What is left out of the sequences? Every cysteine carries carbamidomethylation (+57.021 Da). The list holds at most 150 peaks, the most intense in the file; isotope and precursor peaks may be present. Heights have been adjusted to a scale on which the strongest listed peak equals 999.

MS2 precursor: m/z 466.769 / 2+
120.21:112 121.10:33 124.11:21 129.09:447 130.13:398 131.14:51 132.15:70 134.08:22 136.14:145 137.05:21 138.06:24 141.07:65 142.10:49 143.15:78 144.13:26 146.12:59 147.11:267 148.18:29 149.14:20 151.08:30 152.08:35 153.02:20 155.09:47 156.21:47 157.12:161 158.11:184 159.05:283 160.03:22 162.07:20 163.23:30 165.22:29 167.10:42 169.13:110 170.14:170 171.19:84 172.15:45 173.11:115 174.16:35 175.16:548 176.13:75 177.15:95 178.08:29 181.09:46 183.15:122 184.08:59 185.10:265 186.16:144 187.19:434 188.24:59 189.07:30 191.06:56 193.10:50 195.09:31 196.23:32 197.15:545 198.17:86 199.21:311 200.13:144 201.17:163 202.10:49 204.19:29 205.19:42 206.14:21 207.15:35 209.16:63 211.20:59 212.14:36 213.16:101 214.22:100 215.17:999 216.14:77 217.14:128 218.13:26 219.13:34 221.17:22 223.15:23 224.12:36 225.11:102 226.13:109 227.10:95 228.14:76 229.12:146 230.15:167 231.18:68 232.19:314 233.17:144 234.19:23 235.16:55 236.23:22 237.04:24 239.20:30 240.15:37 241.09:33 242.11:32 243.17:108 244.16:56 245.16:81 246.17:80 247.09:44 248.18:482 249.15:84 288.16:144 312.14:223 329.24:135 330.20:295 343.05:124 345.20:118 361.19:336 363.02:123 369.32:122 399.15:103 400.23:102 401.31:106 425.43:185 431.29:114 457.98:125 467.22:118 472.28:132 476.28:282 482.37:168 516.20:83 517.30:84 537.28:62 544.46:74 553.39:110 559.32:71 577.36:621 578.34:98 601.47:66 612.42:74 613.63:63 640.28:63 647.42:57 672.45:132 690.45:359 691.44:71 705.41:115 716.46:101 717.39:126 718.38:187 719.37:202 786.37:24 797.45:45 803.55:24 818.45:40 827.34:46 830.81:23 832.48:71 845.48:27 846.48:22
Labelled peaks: 147.11 [y1 +K]; 248.18 [y2 +T]; 361.19 [y3 +L]; 476.28 [y4 +D]; 577.36 [y5 +T]; 690.45 [y6 +L]; 803.55 [y7 +I]; 243.17 [b2 +EI]; 129.09 [y1-H2O]; 559.32 [y5-H2O]; 672.45 [y6-H2O]; 225.11 [b2-H2O]; 215.17 [a2]; 457.98 [p-H2O²⁺]; 578.34 [y5 isotope]; 691.44 [y6 isotope]
Putative IDs:
1. EILTDLTK 0.99
Mods: none
Elemental formula: C41H73N9O15
Matched intensity: 26%
Bond coverage: 7 of 7
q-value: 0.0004
Precursor neutral mass: 931.523 Da

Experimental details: Source organism: Mycolicibacterium smegmatis. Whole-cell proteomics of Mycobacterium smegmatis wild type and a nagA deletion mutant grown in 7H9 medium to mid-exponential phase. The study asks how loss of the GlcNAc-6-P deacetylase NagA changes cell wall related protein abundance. Experimental condition: material: whole cells; medium: Middlebrook 7H9; time: mid-exponential phase (OD600 0.8); genotype: nagA deletion mutant. Proteins were digested with trypsin. Instrument: Orbitrap Fusion. Expect fragment mass errors of up to 0.5 m/z.